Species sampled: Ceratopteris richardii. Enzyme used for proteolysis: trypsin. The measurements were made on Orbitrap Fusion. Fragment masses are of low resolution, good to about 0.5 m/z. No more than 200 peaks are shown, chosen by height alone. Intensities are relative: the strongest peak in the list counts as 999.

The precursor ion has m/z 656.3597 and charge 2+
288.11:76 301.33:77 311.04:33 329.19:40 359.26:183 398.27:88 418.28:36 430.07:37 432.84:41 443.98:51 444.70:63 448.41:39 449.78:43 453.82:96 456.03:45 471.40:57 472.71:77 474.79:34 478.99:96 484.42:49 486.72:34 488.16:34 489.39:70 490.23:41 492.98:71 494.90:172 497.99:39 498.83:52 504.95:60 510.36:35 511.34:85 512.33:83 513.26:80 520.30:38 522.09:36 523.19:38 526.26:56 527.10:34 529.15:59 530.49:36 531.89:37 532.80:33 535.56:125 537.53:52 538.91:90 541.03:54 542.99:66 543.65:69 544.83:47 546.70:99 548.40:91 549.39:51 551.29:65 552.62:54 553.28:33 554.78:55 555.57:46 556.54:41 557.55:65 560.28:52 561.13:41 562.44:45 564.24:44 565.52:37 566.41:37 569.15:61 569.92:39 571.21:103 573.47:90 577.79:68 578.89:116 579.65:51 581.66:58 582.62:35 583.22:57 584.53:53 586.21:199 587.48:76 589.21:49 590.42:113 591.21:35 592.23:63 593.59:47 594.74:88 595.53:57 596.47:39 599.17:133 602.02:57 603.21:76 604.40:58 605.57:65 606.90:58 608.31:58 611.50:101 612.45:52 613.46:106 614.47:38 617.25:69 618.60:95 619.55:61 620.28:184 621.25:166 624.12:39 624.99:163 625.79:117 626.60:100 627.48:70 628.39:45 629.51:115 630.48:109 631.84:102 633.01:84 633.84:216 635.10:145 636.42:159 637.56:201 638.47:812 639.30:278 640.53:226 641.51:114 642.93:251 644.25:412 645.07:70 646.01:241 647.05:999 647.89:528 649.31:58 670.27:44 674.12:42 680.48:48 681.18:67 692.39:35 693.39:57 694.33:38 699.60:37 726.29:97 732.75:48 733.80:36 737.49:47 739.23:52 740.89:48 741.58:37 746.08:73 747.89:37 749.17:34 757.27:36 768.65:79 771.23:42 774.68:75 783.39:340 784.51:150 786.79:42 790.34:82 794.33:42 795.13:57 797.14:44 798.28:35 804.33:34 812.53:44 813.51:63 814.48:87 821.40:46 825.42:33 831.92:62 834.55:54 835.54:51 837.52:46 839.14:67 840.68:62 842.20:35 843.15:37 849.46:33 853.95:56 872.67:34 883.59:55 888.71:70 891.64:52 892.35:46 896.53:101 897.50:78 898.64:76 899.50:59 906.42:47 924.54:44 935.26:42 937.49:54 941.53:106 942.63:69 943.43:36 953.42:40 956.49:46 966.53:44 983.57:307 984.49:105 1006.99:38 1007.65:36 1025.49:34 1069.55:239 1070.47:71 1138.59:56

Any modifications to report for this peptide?
No, none.

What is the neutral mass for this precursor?
1310.705 Da, from (m/z − 1.00728) × 2.

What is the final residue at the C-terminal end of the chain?
It is arginine (R).

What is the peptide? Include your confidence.
NQQQNINLALR
Confidence: confident

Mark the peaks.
[(288.11, "y2"), (359.26, "y3"), (535.56, "y9^2+"), (586.21, "y5"), (647.05, "parent-H2O^2+"), (726.29, "b6"), (941.53, "y8"), (942.63, "y8 M+1"), (953.42, "b8"), (1069.55, "y9"), (1070.47, "y9 M+1")]

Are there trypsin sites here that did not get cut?
None present.

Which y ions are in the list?
y2, y3, y5, y8 and y9.